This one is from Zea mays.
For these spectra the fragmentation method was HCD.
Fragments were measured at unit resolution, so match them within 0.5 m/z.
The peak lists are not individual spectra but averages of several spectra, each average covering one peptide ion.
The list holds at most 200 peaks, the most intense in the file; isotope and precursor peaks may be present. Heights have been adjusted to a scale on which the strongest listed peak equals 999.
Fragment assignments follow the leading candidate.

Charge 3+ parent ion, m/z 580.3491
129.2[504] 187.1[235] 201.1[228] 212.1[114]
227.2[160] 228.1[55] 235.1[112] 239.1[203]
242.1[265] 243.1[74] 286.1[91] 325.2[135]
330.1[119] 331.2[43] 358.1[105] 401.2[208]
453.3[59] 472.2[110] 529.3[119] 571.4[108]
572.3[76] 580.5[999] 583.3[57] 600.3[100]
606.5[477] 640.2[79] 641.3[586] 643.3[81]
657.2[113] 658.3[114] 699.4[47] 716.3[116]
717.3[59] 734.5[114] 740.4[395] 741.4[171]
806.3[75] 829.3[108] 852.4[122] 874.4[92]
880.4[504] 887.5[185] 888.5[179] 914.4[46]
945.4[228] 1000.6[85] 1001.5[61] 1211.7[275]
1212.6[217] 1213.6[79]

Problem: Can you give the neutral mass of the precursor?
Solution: 1738.025 Da, i.e. (m/z − 1.00728) × 3.

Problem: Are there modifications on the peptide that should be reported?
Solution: None to report.

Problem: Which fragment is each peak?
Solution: 641.3 y5+, 740.4 y6+, 887.5 y7+, 1000.6 y8+, 734.5 y12++, 852.4 b8+, 286.1 y2-NH3+, 201.1 y3++ or b4++, 606.5 y10++ or b11++, 1211.7 y10+ or b11+, 741.4 y6+ 13C, 1001.5 y8+ 13C

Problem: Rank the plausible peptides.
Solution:
#1 SAIQKPNLFVLKPQR	98%

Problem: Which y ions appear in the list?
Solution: y5, y6, y7, y8 and y12.